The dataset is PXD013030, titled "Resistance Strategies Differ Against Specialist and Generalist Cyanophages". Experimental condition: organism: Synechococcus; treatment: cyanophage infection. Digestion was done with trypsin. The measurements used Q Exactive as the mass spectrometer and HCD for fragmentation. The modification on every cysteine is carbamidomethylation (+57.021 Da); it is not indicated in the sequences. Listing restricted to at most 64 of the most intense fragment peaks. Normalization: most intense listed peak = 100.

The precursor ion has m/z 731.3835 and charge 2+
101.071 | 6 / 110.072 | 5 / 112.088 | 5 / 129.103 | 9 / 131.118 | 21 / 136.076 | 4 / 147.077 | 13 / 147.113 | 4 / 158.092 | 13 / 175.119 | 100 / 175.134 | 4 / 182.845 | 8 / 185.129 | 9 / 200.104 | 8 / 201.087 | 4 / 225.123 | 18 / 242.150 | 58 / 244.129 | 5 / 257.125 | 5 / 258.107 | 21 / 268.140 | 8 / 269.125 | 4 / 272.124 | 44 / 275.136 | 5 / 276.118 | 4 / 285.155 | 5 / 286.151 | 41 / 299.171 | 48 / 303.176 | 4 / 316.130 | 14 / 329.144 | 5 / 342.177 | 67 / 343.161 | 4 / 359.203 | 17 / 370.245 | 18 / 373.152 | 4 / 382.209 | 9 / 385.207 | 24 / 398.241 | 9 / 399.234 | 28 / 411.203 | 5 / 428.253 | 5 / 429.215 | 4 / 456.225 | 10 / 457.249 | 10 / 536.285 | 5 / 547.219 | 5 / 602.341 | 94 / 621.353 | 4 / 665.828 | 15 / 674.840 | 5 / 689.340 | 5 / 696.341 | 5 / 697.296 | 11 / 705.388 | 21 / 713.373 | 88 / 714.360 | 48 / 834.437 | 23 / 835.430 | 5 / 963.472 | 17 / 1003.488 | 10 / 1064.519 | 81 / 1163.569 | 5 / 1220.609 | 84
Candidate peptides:
1) IQGVTEETTTGVAR	99%
Modifications: none | Molecular formula: C60H104N18O24 | Mass error: +3.7 ppm | Intensity explained: 42% | Measured neutral mass: 1460.752 Da | Order not fixed by the main ion series: T8-A13
Annotated peaks: 101.07 [imm Q]; 112.09 [imm R-NH3]; 158.09 [y1-NH3]; 175.12 [y1]; 225.12 [b2-NH3]; 242.15 [b2]; 285.16 [internal-QGV]; 299.17 [b3]; 370.25 [a4]; 398.24 [b4]; 665.83 [y13-H2O²⁺]; 674.84 [y13²⁺]; 705.39 [y7]; 834.44 [y8]; 963.47 [y9]; 1064.52 [y10]; 1220.61 [y12]